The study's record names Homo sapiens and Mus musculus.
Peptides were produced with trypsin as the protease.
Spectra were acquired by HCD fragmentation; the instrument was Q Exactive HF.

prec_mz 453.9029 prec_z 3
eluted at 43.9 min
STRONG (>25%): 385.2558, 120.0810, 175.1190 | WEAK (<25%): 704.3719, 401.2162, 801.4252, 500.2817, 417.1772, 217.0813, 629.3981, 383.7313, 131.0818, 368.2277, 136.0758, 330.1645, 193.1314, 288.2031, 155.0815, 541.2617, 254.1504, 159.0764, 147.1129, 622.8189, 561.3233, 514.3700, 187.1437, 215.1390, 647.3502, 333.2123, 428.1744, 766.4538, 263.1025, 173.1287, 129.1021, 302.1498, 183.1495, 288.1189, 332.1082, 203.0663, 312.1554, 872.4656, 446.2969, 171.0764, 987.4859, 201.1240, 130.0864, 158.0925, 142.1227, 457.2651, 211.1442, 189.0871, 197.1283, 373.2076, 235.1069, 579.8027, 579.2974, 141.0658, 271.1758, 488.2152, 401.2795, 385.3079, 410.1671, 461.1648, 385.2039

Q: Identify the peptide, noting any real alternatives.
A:
1. GTITDAPGFDPLR (prob. 0.99)

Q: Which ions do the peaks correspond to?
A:
120.0810: imm. F
131.0818: a2
141.0658: b2-H2O
155.0815: internal PG
158.0925: y1-NH3
159.0764: b2
175.1190: y1
183.1495: internal PL-CO
187.1437: internal TI-CO
189.0871: internal TD-CO
193.1314: y3^2
197.1283: internal TI-H2O
211.1442: internal PL
215.1390: internal TI
217.0813: internal TD
235.1069: internal FD-CO
254.1504: b3-H2O
263.1025: internal FD
271.1758: y2-NH3
288.1189: internal TDA
288.2031: y2
302.1498: internal PGF
312.1554: internal ITD-H2O
330.1645: internal ITD
368.2277: y3-NH3
373.2076: b4
385.2558: y3
401.2162: y7^2
417.1772: internal PGFD
500.2817: y4
541.2617: b6-H2O
647.3502: y5
704.3719: y6
801.4252: y7
872.4656: y8
987.4859: y9

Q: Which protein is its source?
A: Annexin A11 (ANXA11, P50995, Homo sapiens), residues 192 to 204.

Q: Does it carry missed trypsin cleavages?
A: Count: 0.